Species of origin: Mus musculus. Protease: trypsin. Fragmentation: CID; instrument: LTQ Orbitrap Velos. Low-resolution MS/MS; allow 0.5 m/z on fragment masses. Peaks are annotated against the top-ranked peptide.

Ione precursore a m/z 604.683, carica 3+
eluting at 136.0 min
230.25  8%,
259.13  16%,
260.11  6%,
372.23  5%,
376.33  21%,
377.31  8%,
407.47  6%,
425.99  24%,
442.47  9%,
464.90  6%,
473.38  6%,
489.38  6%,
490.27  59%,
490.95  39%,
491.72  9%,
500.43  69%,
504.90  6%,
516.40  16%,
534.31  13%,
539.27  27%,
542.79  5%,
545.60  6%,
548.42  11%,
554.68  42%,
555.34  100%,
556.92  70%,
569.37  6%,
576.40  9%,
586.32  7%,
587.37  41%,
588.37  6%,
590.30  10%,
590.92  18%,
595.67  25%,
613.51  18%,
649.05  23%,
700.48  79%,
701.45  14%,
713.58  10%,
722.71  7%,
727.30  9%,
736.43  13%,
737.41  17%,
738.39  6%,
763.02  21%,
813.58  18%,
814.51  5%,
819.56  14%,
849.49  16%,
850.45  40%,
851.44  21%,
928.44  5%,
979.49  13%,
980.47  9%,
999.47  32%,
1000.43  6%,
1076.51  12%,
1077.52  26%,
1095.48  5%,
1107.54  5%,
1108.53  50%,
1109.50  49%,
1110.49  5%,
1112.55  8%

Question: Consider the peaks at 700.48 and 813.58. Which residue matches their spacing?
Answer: For a gap of 113.10, the match is leucine or isoleucine (L/I), with residue mass 113.08.

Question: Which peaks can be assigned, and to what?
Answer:
- y4, 516.40
- y5 +A, 587.37
- y6 +I, 700.48
- y7 +I, 813.58
- y7^2, 407.47
- b2 +[+229.1629]-IV, 442.47
- b6, 928.44
- b7 +A, 999.47
- b8 +I, 1112.55
- b8^2, 556.92
- b9^2 +I, 613.51
- b10^2 +A, 649.05
- b11^2 +E, 713.58
- b12^2 +V, 763.02
- b13^2 +L, 819.56
- y5-18, 569.37
- y5 M+1, 588.37
- y6 M+1, 701.45
- b7 M+1, 1000.43

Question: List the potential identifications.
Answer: [+229.1629]-IVSC[+125.0477]GNAIIAEVLR
Confidence in the match: 99%